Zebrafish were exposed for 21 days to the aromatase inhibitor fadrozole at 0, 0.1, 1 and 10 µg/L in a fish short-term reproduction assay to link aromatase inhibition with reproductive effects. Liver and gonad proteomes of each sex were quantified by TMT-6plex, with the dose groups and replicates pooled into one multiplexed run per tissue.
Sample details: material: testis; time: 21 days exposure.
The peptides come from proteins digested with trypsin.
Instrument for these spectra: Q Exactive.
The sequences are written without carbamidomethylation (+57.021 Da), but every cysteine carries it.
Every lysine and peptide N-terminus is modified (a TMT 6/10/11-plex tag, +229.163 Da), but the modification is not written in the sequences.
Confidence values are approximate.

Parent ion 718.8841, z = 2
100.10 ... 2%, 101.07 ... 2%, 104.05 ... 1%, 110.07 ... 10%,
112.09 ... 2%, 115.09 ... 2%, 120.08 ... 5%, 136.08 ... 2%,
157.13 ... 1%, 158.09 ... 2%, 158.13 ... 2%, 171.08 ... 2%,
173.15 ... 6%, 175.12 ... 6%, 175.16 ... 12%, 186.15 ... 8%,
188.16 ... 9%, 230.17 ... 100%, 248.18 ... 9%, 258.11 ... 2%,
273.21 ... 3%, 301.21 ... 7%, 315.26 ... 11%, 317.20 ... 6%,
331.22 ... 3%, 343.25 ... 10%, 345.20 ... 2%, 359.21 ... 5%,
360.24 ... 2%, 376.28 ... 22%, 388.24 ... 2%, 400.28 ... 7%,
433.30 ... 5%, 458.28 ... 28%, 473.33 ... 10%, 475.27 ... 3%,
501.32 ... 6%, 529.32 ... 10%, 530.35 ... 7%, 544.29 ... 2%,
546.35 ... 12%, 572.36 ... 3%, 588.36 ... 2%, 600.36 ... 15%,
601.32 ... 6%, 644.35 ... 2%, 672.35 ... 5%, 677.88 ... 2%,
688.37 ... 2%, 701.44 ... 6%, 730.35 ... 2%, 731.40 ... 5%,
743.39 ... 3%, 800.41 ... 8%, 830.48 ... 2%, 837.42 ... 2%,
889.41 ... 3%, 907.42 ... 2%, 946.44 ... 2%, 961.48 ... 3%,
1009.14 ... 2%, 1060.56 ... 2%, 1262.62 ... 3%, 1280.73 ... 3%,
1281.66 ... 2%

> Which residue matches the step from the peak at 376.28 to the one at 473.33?
Gap of 97.05 observed, consistent with residue mass 97.05 for proline (P).

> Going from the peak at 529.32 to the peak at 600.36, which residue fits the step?
Observed 71.04, residue mass 71.04, matched to alanine (A).

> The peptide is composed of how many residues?
9 residues.

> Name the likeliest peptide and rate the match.
* IDAAM[Oxidation]CGPK (99%)

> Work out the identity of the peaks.
M immonium = 104.05 | tag ion = 230.17 | DAA internal = 258.11 | a1+ = 315.26 | b1+ = 343.25 | y1+ = 376.28 | b2+ = 458.28 | y2+ = 473.33 | a3+ = 501.32 | b3+ = 529.32 | y3+ = 530.35 | a4+ = 572.36 | b4+ = 600.36 | y5+ = 837.42 | b6-H2O+ = 889.41 | b6+ = 907.42 | b7-H2O+ = 946.44

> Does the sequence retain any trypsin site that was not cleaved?
None.

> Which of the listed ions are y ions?
y1, y2, y3 and y5.